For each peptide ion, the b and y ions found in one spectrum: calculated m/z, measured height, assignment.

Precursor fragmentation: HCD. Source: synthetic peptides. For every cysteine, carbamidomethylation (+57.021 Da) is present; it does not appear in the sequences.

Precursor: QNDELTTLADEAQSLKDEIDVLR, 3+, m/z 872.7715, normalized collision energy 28
175.119:4 y1
243.109:13 b2
288.203:2 y2
358.136:4 b3
387.271:9 y3
487.178:9 b4
494.277:2 y8^2+
502.298:3 y4
594.335:5 y10^2+
600.262:5 b5
615.382:3 y5
658.364:2 y11^2+
693.883:7 y12^2+
701.310:2 b6
744.425:4 y6
758.404:10 y13^2+
815.918:21 y14^2+
851.436:61 y15^2+
859.452:9 y7
907.978:32 y16^2+
958.502:63 y17^2+
987.547:9 y8
1009.026:100 y18^2+
1065.568:35 y19^2+
1100.631:2 y9
1130.089:11 y20^2+
1187.603:21 y21^2+
1244.624:5 y22^2+
1315.722:2 y11

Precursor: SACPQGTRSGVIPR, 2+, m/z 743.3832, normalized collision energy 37
159.076:22 b2
175.119:63 y1
272.172:100 y2
319.107:41 b3
385.256:15 y3
541.346:18 y5
584.333:48 y11^2+
628.378:50 y6
664.349:18 y12^2+
858.389:10 b8
1002.442:19 b10
1101.511:49 b11
1167.659:9 y11
1214.595:52 b12
1311.647:13 b13

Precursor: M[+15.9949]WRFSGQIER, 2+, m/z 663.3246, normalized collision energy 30
175.119:100 y1
304.162:12 y2
417.246:4 y3
455.205:6 b7^2+
496.767:6 y8^2+
589.807:15 y9^2+
637.292:4 b4
689.358:31 y6
724.324:5 b5
836.426:51 y7
909.404:30 b7
1022.488:12 b8
1151.530:37 b9

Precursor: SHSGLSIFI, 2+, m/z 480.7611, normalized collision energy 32
132.102:91 y1
225.098:53 b2
279.170:100 y2
312.130:19 b3
369.152:18 b4
482.236:61 b5
569.268:87 b6
682.352:61 b7
829.420:24 b8

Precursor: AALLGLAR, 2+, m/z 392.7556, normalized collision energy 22
143.081:15 b2
175.119:2 y1
246.156:3 y2
256.166:44 b3
265.176:3 y5^2+
321.719:16 y6^2+
357.237:1 y7^2+
359.240:5 y3
369.250:6 b4
416.262:100 y4
426.271:1 b5
529.346:65 y5
539.355:1 b6
642.430:30 y6
713.467:3 y7

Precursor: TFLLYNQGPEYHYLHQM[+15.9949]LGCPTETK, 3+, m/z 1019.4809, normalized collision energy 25
248.160:3 y2
249.123:49 b2
362.207:62 b3
475.292:24 b4
575.304:13 y5
638.355:9 b5
659.300:6 y11^2+
752.398:3 b6
792.356:5 y7
797.374:5 y13^2+
865.903:8 y14^2+
880.456:10 b7
905.440:3 y8
938.954:6 b15^2+
947.435:10 y15^2+
1052.475:3 y9
1060.482:36 y17^2+
1088.993:100 y18^2+
1133.043:2 b18^2+
1153.022:19 y19^2+
1180.534:5 y10
1210.044:81 y20^2+
1241.570:3 b20^2+
1291.576:89 y21^2+
1317.593:3 y11
1340.620:3 b22^2+
1348.118:40 y22^2+
1405.141:24 b23^2+

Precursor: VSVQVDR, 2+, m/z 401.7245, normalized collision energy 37
175.119:100 y1
187.108:37 b2
290.146:15 y2
389.214:41 y3
414.235:2 b4
517.273:72 y4
616.341:52 y5
703.373:91 y6

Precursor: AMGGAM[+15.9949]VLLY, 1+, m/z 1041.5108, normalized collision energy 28
203.085:1 b2
295.165:2 y2
317.128:4 b4
388.165:12 b5
408.249:2 y3
535.200:48 b6
634.269:90 b7
725.390:4 y6
747.353:100 b8
839.433:2 y8
860.437:45 b9

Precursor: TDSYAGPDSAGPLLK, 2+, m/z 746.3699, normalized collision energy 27
147.113:6 y1
217.082:12 b2
260.197:4 y2
304.114:16 b3
449.256:4 y9^2+
467.177:5 b4
470.334:5 y4
477.766:1 y10^2+
513.285:5 y11^2+
527.355:9 y5
538.214:12 b5
594.817:4 y12^2+
595.236:4 b6
598.392:3 y6
638.333:4 y13^2+
685.424:7 y7
800.451:3 y8
897.504:45 y9
954.525:100 y10
1025.563:52 y11
1188.626:7 y12
1275.658:5 y13